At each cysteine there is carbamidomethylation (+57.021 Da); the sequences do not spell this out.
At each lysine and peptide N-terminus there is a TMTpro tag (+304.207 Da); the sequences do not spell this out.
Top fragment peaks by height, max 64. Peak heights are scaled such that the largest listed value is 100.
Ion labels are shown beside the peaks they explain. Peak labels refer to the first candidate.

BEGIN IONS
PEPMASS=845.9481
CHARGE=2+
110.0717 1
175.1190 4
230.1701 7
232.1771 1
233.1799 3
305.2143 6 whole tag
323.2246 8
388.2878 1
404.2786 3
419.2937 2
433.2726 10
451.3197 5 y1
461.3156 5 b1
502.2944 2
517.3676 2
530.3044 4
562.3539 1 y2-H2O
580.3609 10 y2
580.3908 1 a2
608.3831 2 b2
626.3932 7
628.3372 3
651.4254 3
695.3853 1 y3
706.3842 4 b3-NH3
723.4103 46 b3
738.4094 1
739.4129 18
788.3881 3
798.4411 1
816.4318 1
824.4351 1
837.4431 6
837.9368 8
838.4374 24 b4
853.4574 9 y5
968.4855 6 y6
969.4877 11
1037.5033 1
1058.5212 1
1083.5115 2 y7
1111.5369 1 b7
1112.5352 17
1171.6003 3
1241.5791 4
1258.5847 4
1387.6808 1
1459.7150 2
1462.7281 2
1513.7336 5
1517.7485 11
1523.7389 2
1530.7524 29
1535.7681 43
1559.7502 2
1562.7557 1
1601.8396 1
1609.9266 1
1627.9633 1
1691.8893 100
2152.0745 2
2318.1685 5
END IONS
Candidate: RFN(deam)DGTDEK
How sure: 0.99
Modified residues: deamidation on N3
Monoisotopic mass: 1689.8819 Da
Mass error: -0.2 ppm
Explained intensity: 26%
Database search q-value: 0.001
Protein match: ATP synthase subunit alpha (ATP5F1A, A0A9F2WLS9)
Residues: 231-239
Taxon: Python bivittatus
Precursor neutral mass: 1689.882 Da
Residues the ladder does not order: G5-T6

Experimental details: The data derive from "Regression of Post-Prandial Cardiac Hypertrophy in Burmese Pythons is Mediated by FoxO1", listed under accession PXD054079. The sample under study is from Python bivittatus. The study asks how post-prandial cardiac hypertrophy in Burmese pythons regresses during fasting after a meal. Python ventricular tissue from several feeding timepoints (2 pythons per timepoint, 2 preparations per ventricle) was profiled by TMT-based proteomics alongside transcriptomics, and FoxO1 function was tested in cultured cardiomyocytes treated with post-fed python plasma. The sample: material: heart ventricle tissue; mixed: pooled feeding timepoints (TMT multiplex). Peptides were produced with trypsin as the protease. Measurements were performed with Q Exactive HF-X as the instrument. Fragment m/z values are singly charged equivalents where a charge could be assigned, and as recorded otherwise.